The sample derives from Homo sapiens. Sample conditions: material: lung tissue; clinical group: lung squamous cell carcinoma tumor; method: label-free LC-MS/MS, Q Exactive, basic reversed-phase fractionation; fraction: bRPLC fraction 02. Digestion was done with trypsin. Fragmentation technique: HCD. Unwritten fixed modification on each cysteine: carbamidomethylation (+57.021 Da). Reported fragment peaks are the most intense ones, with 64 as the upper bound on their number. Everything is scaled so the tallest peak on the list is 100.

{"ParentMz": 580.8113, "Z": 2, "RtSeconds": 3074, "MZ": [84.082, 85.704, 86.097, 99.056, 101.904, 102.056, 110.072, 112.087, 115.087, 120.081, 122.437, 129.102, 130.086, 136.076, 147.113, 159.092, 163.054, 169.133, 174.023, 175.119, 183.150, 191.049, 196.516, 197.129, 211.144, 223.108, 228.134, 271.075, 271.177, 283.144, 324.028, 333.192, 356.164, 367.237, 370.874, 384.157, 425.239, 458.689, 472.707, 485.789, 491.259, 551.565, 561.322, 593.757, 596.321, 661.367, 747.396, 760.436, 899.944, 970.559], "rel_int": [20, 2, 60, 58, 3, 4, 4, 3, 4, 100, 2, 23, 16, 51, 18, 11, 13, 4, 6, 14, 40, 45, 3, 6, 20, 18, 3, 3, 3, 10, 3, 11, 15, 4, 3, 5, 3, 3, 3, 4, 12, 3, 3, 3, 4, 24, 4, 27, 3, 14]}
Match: [+43.0058]-M[+15.9949]PIVGLGTWK
Posterior probability: 99%
Modified residues: carbamylation on the N-terminus and oxidation on M1 | Elemental formula: C53H85N13O14S | Monoisotopic mass: 1159.6060 Da | Precursor error: +1.8 ppm | Backbone bonds with an ion: 6 of 9 | Organism: Homo sapiens | Observed mass: 1159.608 Da | Stretches of unproven order: P2-I3, G5-L6, G7-T8
Assigned peaks:
ion	m/z
y1+	147.113
y2+	333.192
y4+	491.259
y6+	661.367
y7+	760.436
y9++	485.789
b1+	191.049
y1-H2O+	129.102
y1-NH3+	130.086
a1+	163.054
internal GLG	228.134
internal PIVG	367.237
immonium K-NH3	84.082
immonium L/I	86.097
immonium W	159.092